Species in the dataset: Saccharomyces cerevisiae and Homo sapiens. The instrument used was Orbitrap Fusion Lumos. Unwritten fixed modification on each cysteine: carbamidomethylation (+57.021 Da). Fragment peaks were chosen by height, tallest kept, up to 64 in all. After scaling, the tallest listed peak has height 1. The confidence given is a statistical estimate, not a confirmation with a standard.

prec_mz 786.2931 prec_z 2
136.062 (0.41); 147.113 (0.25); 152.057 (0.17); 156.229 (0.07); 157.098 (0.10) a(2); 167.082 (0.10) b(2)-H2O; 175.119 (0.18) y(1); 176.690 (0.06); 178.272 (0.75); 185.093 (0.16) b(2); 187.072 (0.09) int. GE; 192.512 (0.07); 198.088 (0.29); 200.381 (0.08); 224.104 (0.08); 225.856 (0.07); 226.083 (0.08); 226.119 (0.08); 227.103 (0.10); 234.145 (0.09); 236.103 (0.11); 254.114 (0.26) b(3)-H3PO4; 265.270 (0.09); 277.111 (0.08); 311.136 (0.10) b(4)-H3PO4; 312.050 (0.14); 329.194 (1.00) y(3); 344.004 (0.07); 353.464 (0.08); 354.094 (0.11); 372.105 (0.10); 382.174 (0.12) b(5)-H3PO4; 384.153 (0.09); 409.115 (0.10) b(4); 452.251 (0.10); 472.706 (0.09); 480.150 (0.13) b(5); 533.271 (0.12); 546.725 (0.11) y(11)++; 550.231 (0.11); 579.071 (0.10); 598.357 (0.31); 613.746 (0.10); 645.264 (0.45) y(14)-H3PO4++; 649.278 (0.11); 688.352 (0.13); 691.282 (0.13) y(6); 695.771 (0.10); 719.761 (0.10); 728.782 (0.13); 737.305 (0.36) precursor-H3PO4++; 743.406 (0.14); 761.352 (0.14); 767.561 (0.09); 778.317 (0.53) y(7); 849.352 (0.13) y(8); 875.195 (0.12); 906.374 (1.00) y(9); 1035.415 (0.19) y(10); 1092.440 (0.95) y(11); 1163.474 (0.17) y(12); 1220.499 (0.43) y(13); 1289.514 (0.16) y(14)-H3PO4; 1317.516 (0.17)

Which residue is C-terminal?
R, arginine.

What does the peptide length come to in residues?
16 residues.

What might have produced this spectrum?
1. SPS[Phospho]GAGEGASCSDGPR (0.90)
2. S[Phospho]PSGAGEGASCSDGPR (0.05)